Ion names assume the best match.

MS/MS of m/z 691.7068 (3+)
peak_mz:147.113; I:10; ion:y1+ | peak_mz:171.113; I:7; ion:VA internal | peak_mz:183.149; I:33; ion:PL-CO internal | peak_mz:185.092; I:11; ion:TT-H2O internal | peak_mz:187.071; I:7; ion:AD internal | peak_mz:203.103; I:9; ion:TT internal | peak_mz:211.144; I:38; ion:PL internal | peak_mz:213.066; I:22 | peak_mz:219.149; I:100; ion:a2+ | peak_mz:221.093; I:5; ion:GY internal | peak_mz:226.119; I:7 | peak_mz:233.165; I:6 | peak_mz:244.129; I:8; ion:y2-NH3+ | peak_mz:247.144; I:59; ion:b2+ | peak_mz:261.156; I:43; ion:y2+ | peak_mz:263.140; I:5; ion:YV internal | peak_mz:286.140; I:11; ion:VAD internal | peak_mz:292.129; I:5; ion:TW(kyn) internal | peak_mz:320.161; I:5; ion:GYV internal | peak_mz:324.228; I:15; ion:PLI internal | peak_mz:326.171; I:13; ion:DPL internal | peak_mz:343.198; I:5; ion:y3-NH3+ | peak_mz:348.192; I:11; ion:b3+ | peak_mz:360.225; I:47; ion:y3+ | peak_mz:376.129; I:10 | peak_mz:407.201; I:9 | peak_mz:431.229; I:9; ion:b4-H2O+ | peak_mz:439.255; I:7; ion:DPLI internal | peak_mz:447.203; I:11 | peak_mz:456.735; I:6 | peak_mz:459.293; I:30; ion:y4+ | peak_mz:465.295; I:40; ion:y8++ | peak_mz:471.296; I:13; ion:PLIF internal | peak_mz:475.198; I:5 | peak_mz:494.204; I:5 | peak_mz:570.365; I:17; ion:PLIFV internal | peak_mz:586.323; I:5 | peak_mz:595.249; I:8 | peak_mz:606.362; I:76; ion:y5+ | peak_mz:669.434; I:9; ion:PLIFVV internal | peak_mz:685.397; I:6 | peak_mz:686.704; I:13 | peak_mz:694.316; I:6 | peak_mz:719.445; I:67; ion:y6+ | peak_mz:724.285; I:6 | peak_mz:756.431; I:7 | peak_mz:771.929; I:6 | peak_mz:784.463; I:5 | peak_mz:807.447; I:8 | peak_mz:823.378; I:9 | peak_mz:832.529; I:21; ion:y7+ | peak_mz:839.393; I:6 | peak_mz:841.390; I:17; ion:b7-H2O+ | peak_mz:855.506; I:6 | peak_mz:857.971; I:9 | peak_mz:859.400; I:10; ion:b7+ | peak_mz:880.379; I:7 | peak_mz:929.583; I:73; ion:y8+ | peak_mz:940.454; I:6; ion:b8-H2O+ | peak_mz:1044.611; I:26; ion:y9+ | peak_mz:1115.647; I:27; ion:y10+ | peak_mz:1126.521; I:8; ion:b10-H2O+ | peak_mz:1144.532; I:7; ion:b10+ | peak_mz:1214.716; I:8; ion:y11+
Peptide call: FVTTW(kyn)GYVADPLIFVVNK 0.85
PTMs: oxidation to kynurenine on W5; Calculated mass: 2072.0983 Da; Precursor error: +0.1 ppm; Protein match: DctP family TRAP transporter solute-binding subunit (H16_A1328, Q0KC03); Protein positions: 233-250; Protein's organism: Cupriavidus necator; Observed mass: 2072.099 Da

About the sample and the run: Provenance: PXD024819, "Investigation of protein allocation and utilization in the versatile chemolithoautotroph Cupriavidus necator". Sample origin: Cupriavidus necator H16. Conditions of this sample: strain: H16 (DSM 428); genome: GCA_000009285.2; material: whole cells; setting: chemostat steady state; medium: minimal medium, ammonium limitation (fructose carbon source); dilution rate: 0.25 per hour. Digestion protease: trypsin. MS instrument: Q Exactive HF | fragmentation: HCD.